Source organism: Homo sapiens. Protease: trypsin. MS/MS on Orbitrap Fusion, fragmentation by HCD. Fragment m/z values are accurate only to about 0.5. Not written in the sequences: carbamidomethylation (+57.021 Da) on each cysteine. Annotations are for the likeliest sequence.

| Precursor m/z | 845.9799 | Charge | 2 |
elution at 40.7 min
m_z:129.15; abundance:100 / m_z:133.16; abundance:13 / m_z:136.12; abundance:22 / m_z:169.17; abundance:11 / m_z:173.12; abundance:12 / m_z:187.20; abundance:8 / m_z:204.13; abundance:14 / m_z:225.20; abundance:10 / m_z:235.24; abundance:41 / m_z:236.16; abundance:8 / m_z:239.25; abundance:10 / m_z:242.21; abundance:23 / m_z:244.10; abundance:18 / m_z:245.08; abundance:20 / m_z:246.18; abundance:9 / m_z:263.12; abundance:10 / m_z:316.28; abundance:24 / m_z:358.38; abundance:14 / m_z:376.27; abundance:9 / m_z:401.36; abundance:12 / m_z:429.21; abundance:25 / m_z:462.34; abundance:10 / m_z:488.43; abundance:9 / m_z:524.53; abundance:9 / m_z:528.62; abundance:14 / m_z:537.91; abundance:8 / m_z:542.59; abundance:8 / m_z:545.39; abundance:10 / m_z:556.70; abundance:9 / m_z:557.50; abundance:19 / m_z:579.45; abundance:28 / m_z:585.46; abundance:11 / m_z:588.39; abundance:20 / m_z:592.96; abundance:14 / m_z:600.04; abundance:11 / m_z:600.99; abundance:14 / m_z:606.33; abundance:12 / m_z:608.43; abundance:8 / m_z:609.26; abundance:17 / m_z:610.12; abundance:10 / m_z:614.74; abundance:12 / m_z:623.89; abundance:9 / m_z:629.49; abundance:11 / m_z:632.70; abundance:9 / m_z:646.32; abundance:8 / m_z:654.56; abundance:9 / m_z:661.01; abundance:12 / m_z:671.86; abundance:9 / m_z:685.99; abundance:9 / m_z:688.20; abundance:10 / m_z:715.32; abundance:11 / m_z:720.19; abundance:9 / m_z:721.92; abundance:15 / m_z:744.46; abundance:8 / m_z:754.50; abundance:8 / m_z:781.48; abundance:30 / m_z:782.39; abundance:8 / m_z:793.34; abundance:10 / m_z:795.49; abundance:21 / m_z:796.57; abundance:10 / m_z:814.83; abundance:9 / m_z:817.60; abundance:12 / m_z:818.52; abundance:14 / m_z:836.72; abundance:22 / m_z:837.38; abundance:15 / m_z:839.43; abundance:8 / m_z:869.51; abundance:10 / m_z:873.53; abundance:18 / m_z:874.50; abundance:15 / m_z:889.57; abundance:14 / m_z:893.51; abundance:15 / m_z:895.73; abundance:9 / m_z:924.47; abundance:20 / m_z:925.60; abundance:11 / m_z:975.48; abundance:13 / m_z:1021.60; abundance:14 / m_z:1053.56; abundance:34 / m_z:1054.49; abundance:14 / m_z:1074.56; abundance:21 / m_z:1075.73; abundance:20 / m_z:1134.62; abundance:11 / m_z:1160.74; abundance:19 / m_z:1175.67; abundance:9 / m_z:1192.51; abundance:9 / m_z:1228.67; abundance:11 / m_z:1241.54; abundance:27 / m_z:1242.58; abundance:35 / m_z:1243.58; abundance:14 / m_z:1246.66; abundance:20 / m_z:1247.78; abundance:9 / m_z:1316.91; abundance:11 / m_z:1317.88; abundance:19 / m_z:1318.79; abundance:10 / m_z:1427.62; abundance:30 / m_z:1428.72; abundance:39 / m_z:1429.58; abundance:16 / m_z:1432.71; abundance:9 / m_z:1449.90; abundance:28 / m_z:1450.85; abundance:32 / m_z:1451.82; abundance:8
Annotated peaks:
y1 133.16
y2 204.13
y4 376.27
y9 893.51
y10 1021.60
y11 1134.62
y14 1449.90
b2 242.21
b5 557.50
b8 895.73
y2-NH3 187.20
b2-NH3 225.20
b7-NH3 781.48
Y immonium 136.12
b7-NH3 iso1 782.39
ID: LKPAFIKPYGTVTAAN - 0.99
Modifications: none
Calculated mass: 1689.9454 Da
Precursor mass error: -0.1 ppm
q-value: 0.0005
Measured neutral mass: 1689.945 Da
Residues whose order the peaks leave open: L1-K2, P3-F5, Y9-V12, T13-A14